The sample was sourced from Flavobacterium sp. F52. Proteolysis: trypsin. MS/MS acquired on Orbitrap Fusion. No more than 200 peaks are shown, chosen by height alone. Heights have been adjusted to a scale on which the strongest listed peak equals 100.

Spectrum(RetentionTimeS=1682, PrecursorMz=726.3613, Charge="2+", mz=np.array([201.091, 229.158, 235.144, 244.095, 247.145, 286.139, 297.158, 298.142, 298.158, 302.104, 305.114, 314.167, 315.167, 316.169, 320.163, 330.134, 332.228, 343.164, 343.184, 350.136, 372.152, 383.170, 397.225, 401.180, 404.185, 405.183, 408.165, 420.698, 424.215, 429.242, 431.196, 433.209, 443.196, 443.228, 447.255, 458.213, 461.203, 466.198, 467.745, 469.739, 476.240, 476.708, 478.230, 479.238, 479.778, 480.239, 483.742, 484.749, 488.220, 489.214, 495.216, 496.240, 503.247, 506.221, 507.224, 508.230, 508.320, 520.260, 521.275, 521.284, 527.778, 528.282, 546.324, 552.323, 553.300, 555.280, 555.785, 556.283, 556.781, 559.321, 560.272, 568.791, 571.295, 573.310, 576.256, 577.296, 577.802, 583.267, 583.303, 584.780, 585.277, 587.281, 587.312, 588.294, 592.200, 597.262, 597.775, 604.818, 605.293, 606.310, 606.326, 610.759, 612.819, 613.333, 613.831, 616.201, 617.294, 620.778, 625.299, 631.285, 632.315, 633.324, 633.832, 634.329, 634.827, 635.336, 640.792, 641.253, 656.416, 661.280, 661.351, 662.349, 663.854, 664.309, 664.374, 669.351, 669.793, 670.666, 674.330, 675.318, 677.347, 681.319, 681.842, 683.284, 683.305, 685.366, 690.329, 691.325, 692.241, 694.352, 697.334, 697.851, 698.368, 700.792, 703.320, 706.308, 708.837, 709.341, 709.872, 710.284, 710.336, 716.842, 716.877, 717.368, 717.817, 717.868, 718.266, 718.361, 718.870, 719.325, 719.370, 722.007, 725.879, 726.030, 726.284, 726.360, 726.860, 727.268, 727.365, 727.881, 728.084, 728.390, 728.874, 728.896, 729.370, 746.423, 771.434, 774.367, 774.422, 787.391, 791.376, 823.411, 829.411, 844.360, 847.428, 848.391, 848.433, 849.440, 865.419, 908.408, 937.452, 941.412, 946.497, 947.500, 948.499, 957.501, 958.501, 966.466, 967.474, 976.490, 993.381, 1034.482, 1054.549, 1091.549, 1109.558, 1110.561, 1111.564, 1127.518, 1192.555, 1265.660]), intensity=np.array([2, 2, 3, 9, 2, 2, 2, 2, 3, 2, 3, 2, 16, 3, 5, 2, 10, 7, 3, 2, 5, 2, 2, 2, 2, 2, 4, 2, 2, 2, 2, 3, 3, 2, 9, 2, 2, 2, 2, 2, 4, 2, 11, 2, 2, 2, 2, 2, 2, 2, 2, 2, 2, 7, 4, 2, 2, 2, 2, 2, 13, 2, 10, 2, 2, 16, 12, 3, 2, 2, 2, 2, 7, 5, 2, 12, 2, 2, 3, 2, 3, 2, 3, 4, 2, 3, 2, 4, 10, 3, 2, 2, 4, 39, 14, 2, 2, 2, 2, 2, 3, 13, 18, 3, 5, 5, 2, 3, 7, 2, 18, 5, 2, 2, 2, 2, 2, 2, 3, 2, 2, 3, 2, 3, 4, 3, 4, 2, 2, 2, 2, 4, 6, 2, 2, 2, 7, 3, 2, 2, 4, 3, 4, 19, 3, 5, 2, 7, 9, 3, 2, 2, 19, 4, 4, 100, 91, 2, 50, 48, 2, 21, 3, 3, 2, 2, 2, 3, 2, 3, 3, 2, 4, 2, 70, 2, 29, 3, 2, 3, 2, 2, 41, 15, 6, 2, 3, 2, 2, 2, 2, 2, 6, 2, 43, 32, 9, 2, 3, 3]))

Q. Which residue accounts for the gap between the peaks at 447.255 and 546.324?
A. A difference of 99.069 is observed; it matches valine (V), residue mass 99.068.

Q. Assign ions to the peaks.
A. y3+ at 332.23, y4+ at 447.26, y5+ at 546.32, y6+ at 661.35, y7+ at 847.43, y7++ at 424.22, y8+ at 946.50, y9+ at 1109.56, y9++ at 555.28, y10++ at 604.82, y11+ at 1265.66, y11++ at 633.32, y12++ at 697.85, b3+ at 244.10, b4+ at 343.16, b5+ at 506.22, b6+ at 605.29, b7+ at 791.38, y4-H2O+ at 429.24, y7-H2O+ at 829.41, y9-H2O+ at 1091.55, b5-H2O+ at 488.22, b6-H2O+ at 587.28, a4+ at 315.17, a5+ at 478.23, a6+ at 577.30, p++ at 726.36, int EGV at 286.14, int VWD at 401.18, a4+ iso1 at 316.17, b5+ iso1 at 507.22, b5+ iso2 at 508.23, y9++ iso1 at 555.79, y9++ iso2 at 556.28, y9++ iso3 at 556.78, y6+ iso1 at 662.35, p++ iso1 at 726.86, p++ iso2 at 727.37, y7+ iso1 at 848.43, y7+ iso2 at 849.44, y8+ iso1 at 947.50, y8+ iso2 at 948.50, y9+ iso1 at 1110.56, y9+ iso2 at 1111.56

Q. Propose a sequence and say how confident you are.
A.
#1 GEGVYVWDVDGKK - firm, 99%

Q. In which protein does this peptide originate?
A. ornithine aminotransferase (SAMN02927916_2659, A0ABY0LT65, Flavobacterium anhuiense), residues 37 to 49 (not unique: other genes encoding it, 1).

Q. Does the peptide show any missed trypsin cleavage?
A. Number missed: 1, directly after K12.